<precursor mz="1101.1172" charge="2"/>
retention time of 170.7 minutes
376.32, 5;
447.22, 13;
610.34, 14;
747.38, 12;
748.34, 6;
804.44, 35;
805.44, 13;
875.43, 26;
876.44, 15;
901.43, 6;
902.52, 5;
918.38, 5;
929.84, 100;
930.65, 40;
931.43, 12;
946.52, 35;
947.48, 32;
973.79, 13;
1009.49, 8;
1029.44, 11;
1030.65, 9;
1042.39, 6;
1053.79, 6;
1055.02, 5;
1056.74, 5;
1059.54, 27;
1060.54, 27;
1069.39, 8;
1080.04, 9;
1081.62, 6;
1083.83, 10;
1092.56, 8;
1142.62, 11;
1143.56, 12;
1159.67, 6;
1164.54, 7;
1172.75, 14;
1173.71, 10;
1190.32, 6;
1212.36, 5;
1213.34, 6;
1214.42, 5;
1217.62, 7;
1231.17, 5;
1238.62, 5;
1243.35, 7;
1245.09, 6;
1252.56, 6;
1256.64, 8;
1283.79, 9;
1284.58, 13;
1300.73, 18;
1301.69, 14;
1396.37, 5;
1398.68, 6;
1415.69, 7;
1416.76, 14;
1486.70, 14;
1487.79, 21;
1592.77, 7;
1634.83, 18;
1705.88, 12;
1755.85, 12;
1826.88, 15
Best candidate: IAALQAFADQLIAAGHYAK(+229.16), 99%
Modified residues: a TMT 6/10/11-plex tag on K19 | Elemental formula: C99[13C]4H162N25[15N]O27 | Monoisotopic mass: 2200.2207 Da | Precursor error: -0.4 ppm | Intensity explained: 41% | Cleavages seen: 14 of 18 | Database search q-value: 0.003 | Protein: Spectrin alpha chain, non-erythrocytic 1 (SPTAN1, Q13813) | Location: 1501-1519 | Species: Homo sapiens
Fragment matches: 376.32 -> y1, 447.22 -> y2, 610.34 -> y3, 747.38 -> y4, 804.44 -> y5, 875.43 -> y6, 946.52 -> y7, 1059.54 -> y8, 1172.75 -> y9, 1300.73 -> y10, 1415.69 -> y11, 1486.70 -> y12, 973.79 -> y16^2+, 1009.49 -> y17^2+, 901.43 -> b9, 1029.44 -> b10, 1142.62 -> b11, 1283.79 -> y10-NH3, 1398.68 -> y11-NH3, 1238.62 -> b12-NH3, 748.34 -> y4 iso1, 805.44 -> y5 iso1, 876.44 -> y6 iso1, 1173.71 -> y9 iso1, 1301.69 -> y10 iso1

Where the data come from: Taxonomy: Homo sapiens. Digested with trypsin. Tandem mass spectra were obtained on Orbitrap Fusion by means of CID fragmentation. Low-resolution MS/MS; allow 0.5 m/z on fragment masses.